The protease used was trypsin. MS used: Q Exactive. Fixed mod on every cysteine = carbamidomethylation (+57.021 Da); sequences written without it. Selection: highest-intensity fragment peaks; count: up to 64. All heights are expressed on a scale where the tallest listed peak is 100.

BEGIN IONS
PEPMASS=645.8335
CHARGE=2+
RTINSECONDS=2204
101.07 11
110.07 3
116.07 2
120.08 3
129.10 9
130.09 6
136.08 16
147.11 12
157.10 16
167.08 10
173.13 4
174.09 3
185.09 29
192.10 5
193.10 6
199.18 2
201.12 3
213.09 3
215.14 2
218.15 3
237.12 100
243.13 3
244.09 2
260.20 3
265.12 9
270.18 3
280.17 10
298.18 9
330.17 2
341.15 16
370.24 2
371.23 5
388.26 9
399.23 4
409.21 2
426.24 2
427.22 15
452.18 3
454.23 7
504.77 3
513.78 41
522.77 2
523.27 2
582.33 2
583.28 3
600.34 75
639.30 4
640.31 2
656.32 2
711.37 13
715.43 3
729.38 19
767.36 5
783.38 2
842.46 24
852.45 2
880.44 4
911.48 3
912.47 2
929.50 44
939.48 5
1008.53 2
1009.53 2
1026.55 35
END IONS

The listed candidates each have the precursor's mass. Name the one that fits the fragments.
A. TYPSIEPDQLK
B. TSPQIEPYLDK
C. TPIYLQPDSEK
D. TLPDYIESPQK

(A)
Matched b and y ion counts: 10 for A, 2 for B, 1 for C and 3 for D.

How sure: 0.99
Annotated peaks:
y1	147.11
y2	260.20
y3	388.26
y5	600.34
y6	729.38
y7	842.46
y8	929.50
y9	1026.55
y9^2	513.78
b2	265.12
y1-H2O	129.10
y1-NH3	130.09
y3-H2O	370.24
y3-NH3	371.23
y5-H2O	582.33
y6-H2O	711.37
y8-H2O	911.48
y8-NH3	912.47
y9-H2O	1008.53
y9-H2O^2	504.77
a2	237.12
internal-PS-CO	157.10
internal-PS-H2O	167.08
internal-SI-CO	173.13
internal-PS	185.09
internal-SI	201.12
internal-PD	213.09
internal-IE-CO	215.14
internal-IE	243.13
internal-DQ	244.09
internal-PSI-H2O	280.17
internal-PSI	298.18
internal-SIE	330.17
internal-PDQ	341.15
internal-PSIE	427.22
internal-PDQL	454.23
internal-PSIEPD	639.30
Imm-Q	101.07
Imm-Y	136.08
y9-H2O M+1	1009.53